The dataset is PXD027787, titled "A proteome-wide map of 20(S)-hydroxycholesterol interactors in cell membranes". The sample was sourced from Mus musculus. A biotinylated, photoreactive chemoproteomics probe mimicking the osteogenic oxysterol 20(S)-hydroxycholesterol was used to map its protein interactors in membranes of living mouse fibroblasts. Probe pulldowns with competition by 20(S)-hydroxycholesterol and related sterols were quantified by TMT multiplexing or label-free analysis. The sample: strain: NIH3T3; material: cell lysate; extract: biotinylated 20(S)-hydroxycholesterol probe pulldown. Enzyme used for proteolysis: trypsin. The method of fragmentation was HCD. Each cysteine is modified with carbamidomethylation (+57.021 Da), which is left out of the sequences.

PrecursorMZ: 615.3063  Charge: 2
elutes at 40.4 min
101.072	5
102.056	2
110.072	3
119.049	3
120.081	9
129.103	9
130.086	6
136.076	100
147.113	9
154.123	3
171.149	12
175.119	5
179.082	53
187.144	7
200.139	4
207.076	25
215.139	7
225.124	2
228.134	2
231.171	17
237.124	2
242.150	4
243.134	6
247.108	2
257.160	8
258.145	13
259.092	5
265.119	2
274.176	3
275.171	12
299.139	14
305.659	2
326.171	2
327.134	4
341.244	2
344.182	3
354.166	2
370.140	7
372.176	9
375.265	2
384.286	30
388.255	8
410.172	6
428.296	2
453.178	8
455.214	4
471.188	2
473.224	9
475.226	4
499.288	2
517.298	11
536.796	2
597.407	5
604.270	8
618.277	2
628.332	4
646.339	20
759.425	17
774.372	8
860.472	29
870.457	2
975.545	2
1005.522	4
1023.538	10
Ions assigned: y1 at 147.113 | y2 at 275.171 | y3 at 388.255 | y4 at 517.298 | y5 at 646.339 | y6 at 759.425 | y7 at 860.472 | y8 at 1023.538 | b1 at 207.076 | b2 at 370.140 | b3 at 471.188 | y1-H2O at 129.103 | y1-NH3 at 130.086 | y2-H2O at 257.160 | y2-NH3 at 258.145 | y4-H2O at 499.288 | y5-H2O at 628.332 | y8-H2O at 1005.522 | b3-H2O at 453.178 | a1 at 179.082 | internal TL-CO at 187.144 | internal TL at 215.139 | internal LE-H2O at 225.124 | internal YT-CO at 237.124 | internal IQ at 242.150 | internal LE at 243.134 | internal YT-H2O at 247.108 | internal EE at 259.092 | internal YT at 265.119 | internal TLE-H2O at 326.171 | internal TLE at 344.182 | internal LEE-H2O at 354.166 | internal LEE at 372.176 | internal TLEE at 473.224 | imm Q at 101.072 | imm E at 102.056 | imm Y at 136.076
Rank 1: [Carbamyl]-YYTLEEIQK [90%]
Mods: carbamylation on the N-terminus | Precursor error: +0.4 ppm | Intensity explained: 73% | Bond coverage: 8 of 8 | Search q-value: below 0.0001 | Organism: Mus musculus | Precursor neutral mass: 1228.598 Da